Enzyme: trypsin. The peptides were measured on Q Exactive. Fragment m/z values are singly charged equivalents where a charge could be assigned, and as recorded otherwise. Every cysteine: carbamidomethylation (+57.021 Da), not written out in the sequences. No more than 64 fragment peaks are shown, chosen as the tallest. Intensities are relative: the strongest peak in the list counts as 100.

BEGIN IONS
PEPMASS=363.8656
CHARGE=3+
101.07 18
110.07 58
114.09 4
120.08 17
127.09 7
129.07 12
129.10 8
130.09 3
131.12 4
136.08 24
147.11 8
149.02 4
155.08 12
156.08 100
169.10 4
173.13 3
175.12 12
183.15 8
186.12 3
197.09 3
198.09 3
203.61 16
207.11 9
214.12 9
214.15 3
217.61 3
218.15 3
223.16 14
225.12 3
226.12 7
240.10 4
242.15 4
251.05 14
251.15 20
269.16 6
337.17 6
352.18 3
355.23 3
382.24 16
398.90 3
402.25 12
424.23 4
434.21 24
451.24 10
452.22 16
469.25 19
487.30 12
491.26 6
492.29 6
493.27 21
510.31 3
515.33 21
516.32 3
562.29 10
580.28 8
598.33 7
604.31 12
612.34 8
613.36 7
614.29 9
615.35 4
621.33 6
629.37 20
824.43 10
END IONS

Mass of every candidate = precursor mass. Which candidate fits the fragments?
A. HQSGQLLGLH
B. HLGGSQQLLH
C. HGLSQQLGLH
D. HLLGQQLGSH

Answer: B
Matched b and y ions: 2 for A, 7 for B, 2 for C and 3 for D.

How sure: secure
Explained peaks:
ion	m/z
Imm-Q	101.07
Imm-H	110.07
y1	156.08
internal-QL-CO	214.15
b5-H2O++	217.61
a2	223.16
internal-QL	242.15
b2	251.15
y2	269.16
internal-QLL	355.23
y3	382.24
a5	424.23
b5-H2O	434.21
b5	452.22
y4-H2O	492.29
y4-NH3	493.27
y4	510.31
b6	580.28
y5-NH3	621.33